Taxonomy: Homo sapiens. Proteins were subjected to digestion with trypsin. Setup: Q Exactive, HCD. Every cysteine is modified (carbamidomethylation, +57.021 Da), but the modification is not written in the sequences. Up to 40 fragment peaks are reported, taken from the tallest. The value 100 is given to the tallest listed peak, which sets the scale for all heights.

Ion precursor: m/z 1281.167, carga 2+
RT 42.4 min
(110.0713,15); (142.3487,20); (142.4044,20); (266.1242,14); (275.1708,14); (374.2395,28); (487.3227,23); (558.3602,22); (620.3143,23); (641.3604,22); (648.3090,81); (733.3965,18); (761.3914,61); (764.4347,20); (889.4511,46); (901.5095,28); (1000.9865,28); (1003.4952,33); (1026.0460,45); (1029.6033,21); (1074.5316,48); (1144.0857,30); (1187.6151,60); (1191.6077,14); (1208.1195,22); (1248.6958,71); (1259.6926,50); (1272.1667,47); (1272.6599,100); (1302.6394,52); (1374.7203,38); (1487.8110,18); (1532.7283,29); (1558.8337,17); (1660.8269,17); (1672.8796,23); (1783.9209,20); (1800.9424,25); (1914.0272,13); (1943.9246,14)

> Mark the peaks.
imm(H) (110.0713), QH internal (266.1242), y2 (275.1708), y3 (374.2395), y4 (487.3227), y5 (558.3602), a6 (620.3143), b6 (648.3090), a7 (733.3965), b7 (761.3914), b8 (889.4511), y8 (901.5095), b9 (1003.4952), y18^2+ (1026.0460), y9 (1029.6033), b10 (1074.5316), b21^2+ (1144.0857), b11 (1187.6151), b22^2+ (1208.1195), y11 (1259.6926), parent-18^2+ (1272.1667), parent-17^2+ (1272.6599), b12 (1302.6394), y12 (1374.7203), y13 (1487.8110), b14 (1532.7283), y14 (1558.8337), b15 (1660.8269), y15 (1672.8796), y16-17 (1783.9209), y16 (1800.9424), y17 (1914.0272)

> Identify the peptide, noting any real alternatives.
[Gln->pyro-Glu]-QASIQHIQNAIDTEKSQQALVQK (confidence 0.99)